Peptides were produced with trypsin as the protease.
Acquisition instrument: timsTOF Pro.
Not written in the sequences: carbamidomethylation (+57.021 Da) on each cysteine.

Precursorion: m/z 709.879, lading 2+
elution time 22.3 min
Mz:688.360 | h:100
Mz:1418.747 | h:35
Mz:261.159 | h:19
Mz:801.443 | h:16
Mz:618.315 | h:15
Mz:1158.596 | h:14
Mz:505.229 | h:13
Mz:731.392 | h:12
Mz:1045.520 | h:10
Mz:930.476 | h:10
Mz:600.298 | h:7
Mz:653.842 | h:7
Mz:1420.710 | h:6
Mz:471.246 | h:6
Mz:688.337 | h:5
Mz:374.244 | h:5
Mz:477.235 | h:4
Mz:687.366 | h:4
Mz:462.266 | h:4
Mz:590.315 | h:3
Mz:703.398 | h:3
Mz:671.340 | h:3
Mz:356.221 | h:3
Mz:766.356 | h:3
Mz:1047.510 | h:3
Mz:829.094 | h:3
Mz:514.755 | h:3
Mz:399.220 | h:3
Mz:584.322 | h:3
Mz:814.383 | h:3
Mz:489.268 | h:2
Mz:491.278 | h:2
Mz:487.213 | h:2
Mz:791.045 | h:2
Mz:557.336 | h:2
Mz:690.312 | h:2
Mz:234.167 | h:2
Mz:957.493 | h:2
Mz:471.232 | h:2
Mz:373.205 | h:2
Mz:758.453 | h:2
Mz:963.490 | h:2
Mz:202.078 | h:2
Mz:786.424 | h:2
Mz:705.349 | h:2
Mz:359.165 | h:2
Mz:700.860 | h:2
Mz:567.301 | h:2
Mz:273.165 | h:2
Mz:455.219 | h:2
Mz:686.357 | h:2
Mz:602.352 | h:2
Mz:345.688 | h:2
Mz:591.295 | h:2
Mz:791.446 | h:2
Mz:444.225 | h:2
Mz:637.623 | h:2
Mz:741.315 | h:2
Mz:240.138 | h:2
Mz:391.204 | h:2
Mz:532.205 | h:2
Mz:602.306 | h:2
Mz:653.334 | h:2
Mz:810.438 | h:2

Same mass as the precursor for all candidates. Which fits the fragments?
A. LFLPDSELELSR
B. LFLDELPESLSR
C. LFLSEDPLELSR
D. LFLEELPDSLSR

It is B, LFLDELPESLSR. Matched ions (b and y): 5 for A, 13 for B, 7 for C and 7 for D.

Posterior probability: 99%
Interpreted peaks:
- 462.266: y4
- 688.360: y6
- 801.443: y7
- 930.476: y8
- 1045.520: y9
- 1158.596: y10
- 653.334: y11++
- 261.159: b2
- 374.244: b3
- 489.268: b4
- 618.315: b5
- 731.392: b6
- 957.493: b8
- 671.340: y6-NH3
- 600.298: b5-H2O
- 810.438: b7-H2O
- 590.315: a5
- 703.398: a6
- 1418.747: p
- 471.246: internal LDEL
- 505.229: internal FLDE